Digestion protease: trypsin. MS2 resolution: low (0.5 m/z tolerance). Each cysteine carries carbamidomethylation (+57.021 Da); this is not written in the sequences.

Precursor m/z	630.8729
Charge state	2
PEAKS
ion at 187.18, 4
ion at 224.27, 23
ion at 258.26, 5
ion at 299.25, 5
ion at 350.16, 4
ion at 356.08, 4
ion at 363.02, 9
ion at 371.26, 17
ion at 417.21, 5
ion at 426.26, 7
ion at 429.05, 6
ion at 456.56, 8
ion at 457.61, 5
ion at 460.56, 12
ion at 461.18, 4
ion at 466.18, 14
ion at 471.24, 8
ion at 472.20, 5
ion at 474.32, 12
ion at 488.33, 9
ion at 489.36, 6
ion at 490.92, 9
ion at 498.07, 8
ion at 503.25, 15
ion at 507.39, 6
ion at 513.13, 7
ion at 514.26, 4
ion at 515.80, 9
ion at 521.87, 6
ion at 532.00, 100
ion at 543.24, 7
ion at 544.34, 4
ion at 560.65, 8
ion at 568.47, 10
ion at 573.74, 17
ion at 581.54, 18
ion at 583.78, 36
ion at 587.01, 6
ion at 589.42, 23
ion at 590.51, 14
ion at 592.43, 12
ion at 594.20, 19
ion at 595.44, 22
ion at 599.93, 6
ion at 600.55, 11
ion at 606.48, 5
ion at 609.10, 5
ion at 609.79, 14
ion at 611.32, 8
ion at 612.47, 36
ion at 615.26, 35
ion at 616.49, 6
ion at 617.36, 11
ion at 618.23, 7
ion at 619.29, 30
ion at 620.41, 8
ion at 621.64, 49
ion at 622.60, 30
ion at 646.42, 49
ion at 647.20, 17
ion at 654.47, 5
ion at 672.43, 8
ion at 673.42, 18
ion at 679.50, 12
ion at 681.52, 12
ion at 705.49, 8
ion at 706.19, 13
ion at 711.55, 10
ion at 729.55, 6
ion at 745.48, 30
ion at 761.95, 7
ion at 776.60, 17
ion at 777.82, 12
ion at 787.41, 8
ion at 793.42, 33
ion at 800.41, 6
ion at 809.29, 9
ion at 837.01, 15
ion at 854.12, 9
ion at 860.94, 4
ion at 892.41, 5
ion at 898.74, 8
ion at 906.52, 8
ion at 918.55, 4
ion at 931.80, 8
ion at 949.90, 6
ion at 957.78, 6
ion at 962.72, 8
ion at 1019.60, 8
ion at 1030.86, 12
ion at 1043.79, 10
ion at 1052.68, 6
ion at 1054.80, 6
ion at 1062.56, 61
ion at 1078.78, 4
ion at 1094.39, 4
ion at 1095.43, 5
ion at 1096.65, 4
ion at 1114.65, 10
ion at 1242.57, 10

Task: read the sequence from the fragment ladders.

The 2+ precursor ion, m/z 630.8729, has neutral mass 1259.731 Da.

y series, read from the C-terminus, beginning at water plus a proton (19.018):
y? 589.42: +570.40 = a gap (residues unknown)
y? 646.42: +57.00 = G
y? 745.48: +99.06 = V
y? 892.41: +146.93 = F
y? 1062.56: +170.15 = a mass that would fit A + V, or G + L/I
Gap between the last y ion and the whole peptide (MH+): 198.18 = a mass that would fit P + T, or V + V

b ladder, starting at 1.007 for a proton, read from the N-terminus:
b? 615.26: +614.25 = a gap (residues unknown)
b? 672.43: +57.17 = G
b? 729.55: +57.12 = G
b? 1043.79: +314.24 = a mass that would fit K/Q + W
b? 1114.65: +70.86 = A
Interval from the last b ion to the full peptide (MH+ less H2O): 128.08 = K/Q

So far the sequence reads [gap 198.18][gap 170.15]FVGG[gap 314.24]A(K/Q), with masses in place of the unread parts.

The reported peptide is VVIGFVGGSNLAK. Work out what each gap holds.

VV weighs 198.137, for the gap of 198.18.
IG weighs 170.106, for the gap of 170.15.
SNL weighs 314.159, for the gap of 314.24.
The whole peptide comes to 1259.724 Da, against 1259.731 measured.

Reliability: near certain, 99%
Explained peaks:
532.00: y11^2
1062.56: y11
621.64: precursor-18^2
646.42: y7
615.26: b6
745.48: y8
589.42: y6
581.54: y12^2
1043.79: b11
711.55: b8-18
1114.65: b12
488.33: a5
672.43: b7
729.55: b8
892.41: y9
654.47: b7-18